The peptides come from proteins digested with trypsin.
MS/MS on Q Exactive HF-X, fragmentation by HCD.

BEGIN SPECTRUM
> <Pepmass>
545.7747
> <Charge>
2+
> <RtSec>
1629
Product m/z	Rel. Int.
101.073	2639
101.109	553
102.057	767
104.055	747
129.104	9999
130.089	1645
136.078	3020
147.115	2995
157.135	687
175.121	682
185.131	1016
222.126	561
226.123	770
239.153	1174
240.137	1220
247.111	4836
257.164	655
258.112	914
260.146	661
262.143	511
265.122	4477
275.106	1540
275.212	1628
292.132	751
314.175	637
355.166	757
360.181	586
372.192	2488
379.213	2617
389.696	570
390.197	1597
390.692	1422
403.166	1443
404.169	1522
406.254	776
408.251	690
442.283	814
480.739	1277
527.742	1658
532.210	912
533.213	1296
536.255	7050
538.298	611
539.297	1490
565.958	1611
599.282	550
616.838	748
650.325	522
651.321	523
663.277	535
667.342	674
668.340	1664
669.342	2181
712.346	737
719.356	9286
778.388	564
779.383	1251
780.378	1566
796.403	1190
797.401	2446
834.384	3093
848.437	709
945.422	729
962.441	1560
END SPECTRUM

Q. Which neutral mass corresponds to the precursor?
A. A neutral mass of 1089.535 Da follows from (m/z − 1.00728) × 2.

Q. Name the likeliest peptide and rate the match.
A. {"KQDPAGDFGR": "99%"}

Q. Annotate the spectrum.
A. 101.073 -> immonium Q | 101.109 -> a1 | 175.121 -> y1 | 226.123 -> internal PAG | 239.153 -> b2-H2O | 240.137 -> b2-NH3 | 257.164 -> b2 | 355.166 -> b3-NH3 | 360.181 -> y7^2+ | 372.192 -> b3 | 379.213 -> y3 | 719.356 -> y7 | 834.384 -> y8 | 945.422 -> y9-NH3 | 962.441 -> y9